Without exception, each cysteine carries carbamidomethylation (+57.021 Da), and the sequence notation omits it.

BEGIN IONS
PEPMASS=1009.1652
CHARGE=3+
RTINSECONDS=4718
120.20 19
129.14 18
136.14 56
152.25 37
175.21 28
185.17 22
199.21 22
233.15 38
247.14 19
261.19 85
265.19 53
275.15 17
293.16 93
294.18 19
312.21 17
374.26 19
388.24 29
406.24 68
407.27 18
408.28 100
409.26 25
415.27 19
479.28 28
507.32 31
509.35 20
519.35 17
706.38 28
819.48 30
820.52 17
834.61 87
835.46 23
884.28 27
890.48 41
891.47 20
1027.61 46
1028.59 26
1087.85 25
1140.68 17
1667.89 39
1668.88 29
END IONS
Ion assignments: 175.21 -> y1 +R, 152.25 -> y2 2+ +Q, 374.26 -> y3 +A, 706.38 -> y6 +CTA, 819.48 -> y7 +I, 890.48 -> y8 +A, 1027.61 -> y9 +H, 1140.68 -> y10 +L, 1667.89 -> y15, 834.61 -> y15 2+, 884.28 -> y16 2+ +V, 1087.85 -> y19 2+ +PYF, 293.16 -> b2 +EY, 406.24 -> b3 +L, 519.35 -> b4 +I, 275.15 -> b2-H2O, 388.24 -> b3-H2O, 265.19 -> a2, 120.20 -> Imm-F, 136.14 -> Imm-Y, 407.27 -> b3 M+1, 820.52 -> y7 M+1, 891.47 -> y8 M+1, 1028.59 -> y9 M+1, 1668.88 -> y15 M+1
Shortlist:
1. EYLIMTTPYFVPSDDLLHAICTAAQR | 0.99
Modifications: only the fixed ones | Formula: C136H209N33O41S2 | Calculated monoisotopic mass: 3024.4725 Da | Mass error: +0.4 ppm | Bonds covered: 14 of 25 | Source protein: Cardiolipin synthase A (clsA, Q8XCC6) | Observed mass: 3024.474 Da

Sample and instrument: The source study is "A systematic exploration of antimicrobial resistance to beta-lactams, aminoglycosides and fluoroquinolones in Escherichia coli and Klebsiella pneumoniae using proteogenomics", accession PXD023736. The origin of the sample is Escherichia coli. The sample: material: cell pellet; medium: Mueller-Hinton II broth; time: overnight culture. Digestion: trypsin. How were the spectra acquired? On Orbitrap Fusion Lumos, using HCD. MS2 resolution: low (0.5 m/z tolerance).